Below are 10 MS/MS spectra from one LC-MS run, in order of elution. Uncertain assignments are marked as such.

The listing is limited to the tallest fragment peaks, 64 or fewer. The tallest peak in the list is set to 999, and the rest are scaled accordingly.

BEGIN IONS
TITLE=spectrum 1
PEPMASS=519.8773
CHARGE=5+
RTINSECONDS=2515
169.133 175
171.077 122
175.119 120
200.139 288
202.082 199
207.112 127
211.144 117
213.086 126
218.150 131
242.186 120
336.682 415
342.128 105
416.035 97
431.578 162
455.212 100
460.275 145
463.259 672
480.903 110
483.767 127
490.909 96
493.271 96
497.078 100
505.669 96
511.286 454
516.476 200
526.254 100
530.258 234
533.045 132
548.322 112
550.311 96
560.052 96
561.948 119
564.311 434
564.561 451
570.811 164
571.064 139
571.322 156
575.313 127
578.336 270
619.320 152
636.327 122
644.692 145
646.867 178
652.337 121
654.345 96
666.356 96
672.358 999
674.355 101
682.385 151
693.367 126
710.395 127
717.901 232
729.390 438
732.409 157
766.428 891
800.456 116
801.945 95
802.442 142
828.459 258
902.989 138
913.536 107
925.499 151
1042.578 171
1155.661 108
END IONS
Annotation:
y_2 +AK	218.15
y_4 +EL	460.28
y_5 +D	575.31
y_6 +P	672.36
y_6(2+)	336.68
y_7 +K	800.46
y_8 +I	913.54
y_9 +E	1042.58
y_10 +L	1155.66
y_10(2+)	578.34
y_11(2+) +H	646.87
y_11(3+)	431.58
y_12(2+) +A	682.39
y_13(2+) +A	717.90
y_14(2+) +P	766.43
y_14(3+)	511.29
y_15(2+) +A	801.95
y_18(3+) +KSN	644.69
y_23(5+)	505.67
b_2 +AK	200.14
b_14(3+)	480.90
b_19(3+)	674.36
y_6-H2O	654.35
b_10-H3PO4(2+)	483.77
p-NH3(5+)	516.48
internal SN	202.08
internal PD	213.09
internal IK	242.19
internal PDE	342.13
internal PDEL	455.21
internal PDELA	526.25
internal PAAHLE	619.32
y_15(2+) iso1	802.44
Hits:
1) AKTS(ph)PVKSNAPAAHLEIKPDELAK - 70%
2) AKT(ph)SPVKSNAPAAHLEIKPDELAK - 15%
3) AKTSPVKS(ph)NAPAAHLEIKPDELAK - 15%
Protein: SPATS2-like protein (Spats2l, Q91WJ7); Protein positions: 192-215

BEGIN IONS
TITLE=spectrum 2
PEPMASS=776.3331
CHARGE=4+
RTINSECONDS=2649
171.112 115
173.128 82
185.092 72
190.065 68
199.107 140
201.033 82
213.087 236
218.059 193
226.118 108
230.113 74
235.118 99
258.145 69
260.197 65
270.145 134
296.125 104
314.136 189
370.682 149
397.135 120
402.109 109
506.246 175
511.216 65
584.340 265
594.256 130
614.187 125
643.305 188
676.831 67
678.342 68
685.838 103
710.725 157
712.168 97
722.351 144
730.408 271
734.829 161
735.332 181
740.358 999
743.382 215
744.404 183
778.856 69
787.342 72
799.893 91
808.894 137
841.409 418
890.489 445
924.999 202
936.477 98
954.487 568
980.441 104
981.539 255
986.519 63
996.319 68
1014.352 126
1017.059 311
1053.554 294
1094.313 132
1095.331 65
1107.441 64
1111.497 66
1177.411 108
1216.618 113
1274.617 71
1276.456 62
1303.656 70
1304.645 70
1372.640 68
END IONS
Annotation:
y_5	584.34
y_9	980.44
y_10 +M	1111.50
y_13(2+) +PPY	734.83
y_13-H3PO4(2+)	685.84
y_13(2+) iso1	735.33
Hits:
1) GGSLGC(cam)QTETDPDTQSPPYMGATS(ph)PPKDK - 45%
2) GGSLGC(cam)QTETDPDTQSPPYMGAT(ph)SPPKDK - 10%

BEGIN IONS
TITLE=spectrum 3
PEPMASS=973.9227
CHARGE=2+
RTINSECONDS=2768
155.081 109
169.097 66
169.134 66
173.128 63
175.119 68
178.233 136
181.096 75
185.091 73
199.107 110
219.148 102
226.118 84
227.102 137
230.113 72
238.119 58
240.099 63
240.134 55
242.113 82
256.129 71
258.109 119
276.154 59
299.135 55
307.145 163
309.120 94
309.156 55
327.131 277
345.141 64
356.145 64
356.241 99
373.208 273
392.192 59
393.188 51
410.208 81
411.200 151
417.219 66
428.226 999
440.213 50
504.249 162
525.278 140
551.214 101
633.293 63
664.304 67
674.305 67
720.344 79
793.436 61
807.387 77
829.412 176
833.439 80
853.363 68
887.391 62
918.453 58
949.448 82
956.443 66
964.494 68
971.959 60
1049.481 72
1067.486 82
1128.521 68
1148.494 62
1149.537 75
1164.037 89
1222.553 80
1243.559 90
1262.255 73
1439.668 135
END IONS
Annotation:
y_2 +EK	276.15
y_3 +P	373.21
y_4 +M	504.25
y_5 +E	633.29
y_7 +PV	829.41
b_2 +GP	155.08
b_3 +S	242.11
b_5 +PA	410.21
y_10-H3PO4	1128.52
y_11-H3PO4	1243.56
y_13-H3PO4	1439.67
y_13-H3PO4(2+)	720.34
b_5-H2O	392.19
internal SPA-H2O	238.12
internal SPA	256.13
Hits:
1) GPSPAPVDTES(ph)PVEMPEK - 70%
2) GPSPAPVDT(ph)ESPVEMPEK - 15%
Protein: Telomere length regulation protein TEL2 homolog (Telo2, Q9DC40); Protein positions: 455-472

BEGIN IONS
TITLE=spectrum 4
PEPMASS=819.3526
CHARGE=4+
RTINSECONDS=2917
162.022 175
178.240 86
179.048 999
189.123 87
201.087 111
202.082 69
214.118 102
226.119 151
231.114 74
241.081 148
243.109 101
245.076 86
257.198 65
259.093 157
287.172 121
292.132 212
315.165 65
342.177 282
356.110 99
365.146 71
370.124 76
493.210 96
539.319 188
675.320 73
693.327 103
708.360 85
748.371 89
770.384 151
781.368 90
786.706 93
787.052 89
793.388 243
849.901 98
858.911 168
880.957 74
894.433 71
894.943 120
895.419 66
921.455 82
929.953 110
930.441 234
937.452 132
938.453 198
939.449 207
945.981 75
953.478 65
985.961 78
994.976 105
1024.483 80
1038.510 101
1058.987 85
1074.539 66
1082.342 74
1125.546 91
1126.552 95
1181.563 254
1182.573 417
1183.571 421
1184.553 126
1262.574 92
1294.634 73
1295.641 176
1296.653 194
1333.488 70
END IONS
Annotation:
y_1 +C(cam)	179.05
y_2 +L	292.13
y_5 +SGG	493.21
b_2 +KK	257.20
b_6	693.33
b_16(2+)	793.39
b_17(2+) +M	858.91
b_18(2+) +A	894.43
b_19(2+) +A	929.95
b_21(2+) +EE	1058.99
b_6-H2O	675.32
b_17-H2O(2+)	849.90
b_19-H3PO4(2+)	880.96
b_20-NH3(2+)	985.96
b_22-H3PO4(2+)	1074.54
internal SGG	202.08
internal SGGL	315.17
internal YSGG	365.15
Hits:
1) KKS(ph)PATPQAKPDGAAGMAAEEEEDEYSGGLC(cam) - 80%
2) KKSPAT(ph)PQAKPDGAAGMAAEEEEDEYSGGLC(cam) - 10%
Protein: Gamma-soluble NSF attachment protein (Napg, Q9CWZ7); Protein positions: 282-312

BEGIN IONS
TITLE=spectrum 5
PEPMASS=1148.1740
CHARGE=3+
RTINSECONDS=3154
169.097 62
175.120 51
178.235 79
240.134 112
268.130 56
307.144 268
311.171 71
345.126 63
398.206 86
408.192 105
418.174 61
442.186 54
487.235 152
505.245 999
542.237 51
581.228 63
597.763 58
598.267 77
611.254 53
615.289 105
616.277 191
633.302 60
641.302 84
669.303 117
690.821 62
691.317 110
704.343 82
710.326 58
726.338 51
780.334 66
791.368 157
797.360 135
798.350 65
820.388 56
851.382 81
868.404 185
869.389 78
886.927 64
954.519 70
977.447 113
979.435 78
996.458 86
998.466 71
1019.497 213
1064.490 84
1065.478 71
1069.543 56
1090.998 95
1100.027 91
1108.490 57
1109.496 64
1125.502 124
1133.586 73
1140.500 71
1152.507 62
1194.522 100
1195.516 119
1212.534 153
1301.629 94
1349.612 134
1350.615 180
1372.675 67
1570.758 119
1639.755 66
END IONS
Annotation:
y_2 +C(cam)K	307.14
y_3 +T	408.19
y_4 +P	505.25
y_5 +Q	633.30
y_6 +A	704.34
y_7 +S	791.37
y_8 +W	977.45
y_9 +S	1064.49
y_12 +PTS	1349.61
b_3 +C(cam)PS	345.13
b_6 +PNL	669.30
b_7 +Q	797.36
b_8 +A	868.40
b_9 +Q	996.46
b_10 +E	1125.50
b_11 +S	1212.53
y_4-H2O	487.24
y_5-H2O	615.29
y_5-NH3	616.28
b_7-NH3	780.33
b_8-NH3	851.38
b_9-NH3	979.44
b_10-NH3	1108.49
b_11-H2O	1194.52
b_11-NH3	1195.52
internal PA	169.10
internal PAA	240.13
internal PAAA	311.17
internal AQPT	398.21
b_10-NH3 iso1	1109.50
y_12 iso1	1350.62
Hits:
1) C(cam)PSPNLQAQESPAAATTTTS(ph)PTSSWSAQPTC(cam)K - 60%
2) C(cam)PSPNLQAQESPAAATTT(ph)TSPTSSWSAQPTC(cam)K - 10%
3) C(cam)PSPNLQAQESPAAATTTT(ph)SPTSSWSAQPTC(cam)K - 10%
4) C(cam)PSPNLQAQESPAAATT(ph)TTSPTSSWSAQPTC(cam)K - 10%
Protein: Phosphatidylinositol 4,5-bisphosphate 5-phosphatase A (Inpp5j, P59644); Protein positions: 384-415

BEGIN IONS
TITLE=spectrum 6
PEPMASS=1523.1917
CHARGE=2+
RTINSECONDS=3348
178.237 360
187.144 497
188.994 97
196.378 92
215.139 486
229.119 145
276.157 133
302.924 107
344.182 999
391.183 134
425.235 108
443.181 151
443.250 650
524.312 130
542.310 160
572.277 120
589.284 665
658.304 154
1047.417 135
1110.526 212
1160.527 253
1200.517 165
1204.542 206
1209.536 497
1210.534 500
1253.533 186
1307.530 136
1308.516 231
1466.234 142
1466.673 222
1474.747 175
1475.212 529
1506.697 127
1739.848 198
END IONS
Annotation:
y_2 +EK	276.16
y_3 +D	391.18
y_5 +PT	589.28
y_8 +YQS(ph)	1047.42
y_10 +PY	1307.53
b_2 +TL	215.14
b_3 +E	344.18
b_4 +V	443.25
y_6-H3PO4	658.30
y_10-H3PO4	1209.54
y_22-NH3(2+)	1200.52
b_4-H2O	425.24
b_5-H2O	524.31
a_2	187.14
internal EV	229.12
internal PTDE	443.18
y_10-H3PO4 iso1	1210.53
Hits:
1) TLEVVSPSQSVTGSAGHTPYYQS(ph)PTDEK - 90%
Modifications: phosphorylation on S23; Precursor error: +1.2 ppm; Protein: Microtubule-associated protein 1B (Map1b, P14873); Protein positions: 1312-1339; Order not shown by the fragments: T1-L2, V5-T18, P19-Y20, Y21-S23, P24-T25, E27-K28

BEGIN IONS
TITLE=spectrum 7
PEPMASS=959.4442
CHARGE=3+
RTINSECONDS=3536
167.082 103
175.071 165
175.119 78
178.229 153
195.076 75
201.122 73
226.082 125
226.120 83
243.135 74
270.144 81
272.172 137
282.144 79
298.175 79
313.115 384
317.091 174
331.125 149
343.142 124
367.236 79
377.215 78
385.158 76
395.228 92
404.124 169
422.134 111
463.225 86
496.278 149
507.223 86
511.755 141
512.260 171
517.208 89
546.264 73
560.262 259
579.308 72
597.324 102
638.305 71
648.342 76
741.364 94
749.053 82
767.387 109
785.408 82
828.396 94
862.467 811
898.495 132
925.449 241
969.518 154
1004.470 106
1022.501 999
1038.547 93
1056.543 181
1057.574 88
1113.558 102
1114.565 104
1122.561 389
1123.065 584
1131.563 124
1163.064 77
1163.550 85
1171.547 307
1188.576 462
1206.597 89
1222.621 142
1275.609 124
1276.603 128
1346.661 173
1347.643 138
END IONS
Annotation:
y_1 +R	175.12
y_2 +P	272.17
y_7	741.36
y_8 +S	828.40
y_9 +P	925.45
y_9(2+)	463.23
y_10 +P	1022.50
y_10(2+)	511.76
y_23(2+)	1171.55
b_2 +SS	175.07
b_4 +C(cam)S	422.13
y_11-H3PO4(2+)	546.26
y_12-H3PO4	1188.58
y_13-H3PO4	1275.61
y_13-H3PO4(2+)	638.31
y_23-H3PO4(2+)	1122.56
y_25-H3PO4(2+)	1222.62
b_3-H2O	317.09
b_4-H2O	404.12
b_5-H2O	517.21
internal SL	201.12
internal PPS	282.14
internal SLP	298.18
internal SLPP	395.23
internal PPSLT	496.28
internal PPSLTT	597.32
y_10(2+) iso1	512.26
y_23-H3PO4(2+) iso1	1123.07
y_13-H3PO4 iso1	1276.60
Hits:
1) SSC(cam)SLPPSLTTSTLASPS(ph)PPSSGHSTPR - 98%
Modifications: carbamidomethylation on C3 and phosphorylation on S18; Precursor error: +1.7 ppm; Protein: Liprin-alpha-3 (Ppfia3, P60469); Protein positions: 651-678; Order not shown by the fragments: C3-S4, P6-S18, S22-T26

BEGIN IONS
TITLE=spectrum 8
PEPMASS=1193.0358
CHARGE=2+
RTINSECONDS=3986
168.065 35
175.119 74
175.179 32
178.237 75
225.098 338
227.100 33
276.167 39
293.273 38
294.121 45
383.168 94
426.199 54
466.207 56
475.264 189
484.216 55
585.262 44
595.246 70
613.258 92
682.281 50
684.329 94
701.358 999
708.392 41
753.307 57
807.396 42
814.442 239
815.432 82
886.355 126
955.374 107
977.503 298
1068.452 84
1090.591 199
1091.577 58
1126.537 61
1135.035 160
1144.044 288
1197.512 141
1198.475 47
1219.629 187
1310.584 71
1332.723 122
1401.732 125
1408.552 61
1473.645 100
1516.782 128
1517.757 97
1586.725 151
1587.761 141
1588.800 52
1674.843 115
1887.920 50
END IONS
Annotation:
y_1 +R	175.12
y_2 +T	276.17
y_4 +AQ	475.26
y_6 +PE	701.36
y_7 +I	814.44
y_8 +Y	977.50
y_9 +I	1090.59
y_10 +E	1219.63
y_11 +I	1332.72
b_2 +HS	225.10
b_4 +SA	383.17
b_5 +T	484.22
b_6 +E	613.26
b_9 +SAD	886.36
b_13	1408.55
y_6-NH3	684.33
y_12-H3PO4	1401.73
y_15-H3PO4	1674.84
b_3-H2O	294.12
b_5-H2O	466.21
b_6-H2O	595.25
b_7-H2O	682.28
b_10-H3PO4	955.37
b_11-H3PO4	1068.45
b_12-H3PO4	1197.51
b_13-H3PO4	1310.58
b_14-H3PO4	1473.65
b_15-H3PO4	1586.73
a_6	585.26
p-H3PO4(2+)	1144.04
internal PEAQ	426.20
Hits:
1) HSSATESADS(ph)IEIYIPEAQTR - 98%
Modifications: phosphorylation on S10; Precursor error: +1.6 ppm; Protein: Disks large-associated protein 3 (Dlgap3, Q6PFD5); Protein positions: 956-976; Order not shown by the fragments: H1-S2, S3-A4, S7-D9, P16-E17, A18-Q19

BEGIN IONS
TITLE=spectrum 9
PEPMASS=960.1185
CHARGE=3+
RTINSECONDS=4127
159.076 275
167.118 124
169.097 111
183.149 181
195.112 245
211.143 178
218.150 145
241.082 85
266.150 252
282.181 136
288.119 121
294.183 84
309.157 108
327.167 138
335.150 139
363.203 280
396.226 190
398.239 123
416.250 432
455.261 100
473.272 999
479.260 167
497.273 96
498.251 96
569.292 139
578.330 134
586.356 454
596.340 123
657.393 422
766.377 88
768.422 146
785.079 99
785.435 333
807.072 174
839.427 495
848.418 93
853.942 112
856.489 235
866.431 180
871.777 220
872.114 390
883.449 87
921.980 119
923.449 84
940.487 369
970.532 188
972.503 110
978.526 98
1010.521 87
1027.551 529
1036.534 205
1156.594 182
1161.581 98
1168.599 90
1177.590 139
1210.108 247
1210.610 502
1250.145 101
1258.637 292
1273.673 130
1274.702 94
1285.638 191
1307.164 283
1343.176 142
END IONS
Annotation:
y_2 +AK	218.15
y_4 +PT	416.25
y_5 +G	473.27
y_6 +L	586.36
y_7 +A	657.39
y_9 +AQ	856.49
y_10 +N	970.53
y_11 +G	1027.55
y_12 +E	1156.59
y_13 +E	1285.64
b_2 +SA	159.08
b_3 +E	288.12
b_5 +PL	498.25
b_6 +A	569.29
b_9 +NTV	883.45
y_4-H2O	398.24
y_5-H2O	455.26
y_8-NH3	768.42
y_11-NH3	1010.52
b_8-H2O	766.38
b_9-NH3	866.43
b_10-H2O	978.53
internal PL-CO	183.15
internal PL	211.14
internal PLA	282.18
internal GPTA	327.17
internal PLAN	396.23
internal PLANT	497.27
internal PLANTV	596.34
Hits:
1) SAEPLANTVLAS(ph)ETEEEGNAQALGPTAK - 70%
2) SAEPLANTVLASET(ph)EEEGNAQALGPTAK - 25%
3) SAEPLANT(ph)VLASETEEEGNAQALGPTAK - 5%
Protein: Treacle protein (Tcof1, O08784); Protein positions: 158-185

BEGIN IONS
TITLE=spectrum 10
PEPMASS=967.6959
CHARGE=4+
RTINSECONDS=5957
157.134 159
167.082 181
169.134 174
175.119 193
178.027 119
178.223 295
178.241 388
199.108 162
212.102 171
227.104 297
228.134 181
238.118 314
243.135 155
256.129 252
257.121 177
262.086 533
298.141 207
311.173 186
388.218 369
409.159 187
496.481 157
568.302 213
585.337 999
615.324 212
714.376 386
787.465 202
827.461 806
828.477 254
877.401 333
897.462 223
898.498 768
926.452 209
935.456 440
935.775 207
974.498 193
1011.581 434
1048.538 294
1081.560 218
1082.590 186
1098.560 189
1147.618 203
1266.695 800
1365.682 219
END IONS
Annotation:
y_1 +R	175.12
y_5	585.34
y_6 +E	714.38
y_7 +L	827.46
y_8 +A	898.50
y_9 +L	1011.58
y_12 +PSA	1266.70
b_2 +TC(cam)	262.09
b_3 +F	409.16
y_5-NH3	568.30
internal EP-CO	199.11
internal EP	227.10
internal VQ	228.13
internal PAS-H2O	238.12
internal LE	243.14
internal PAS	256.13
internal PEA	298.14
Hits:
1) TC(cam)FS(ph)PASDGS(ph)DFTFLRPLSVQQPSALALEPEALR - 15%
2) TC(cam)FS(ph)PAS(ph)DGSDFTFLRPLSVQQPSALALEPEALR - 15%
3) TC(cam)FS(ph)PASDGSDFTFLRPLS(ph)VQQPSALALEPEALR - 15%
4) TC(cam)FS(ph)PASDGSDFT(ph)FLRPLSVQQPSALALEPEALR - 10%

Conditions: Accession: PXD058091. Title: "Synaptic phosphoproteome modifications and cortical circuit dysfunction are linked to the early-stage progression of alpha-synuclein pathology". The sample was prepared from Mus musculus. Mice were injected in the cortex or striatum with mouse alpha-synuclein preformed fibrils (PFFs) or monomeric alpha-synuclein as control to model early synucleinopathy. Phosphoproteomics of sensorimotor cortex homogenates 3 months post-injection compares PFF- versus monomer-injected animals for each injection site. The enzyme used for digestion was trypsin. Fragment spectra were generated by HCD and measured on Orbitrap Fusion Lumos.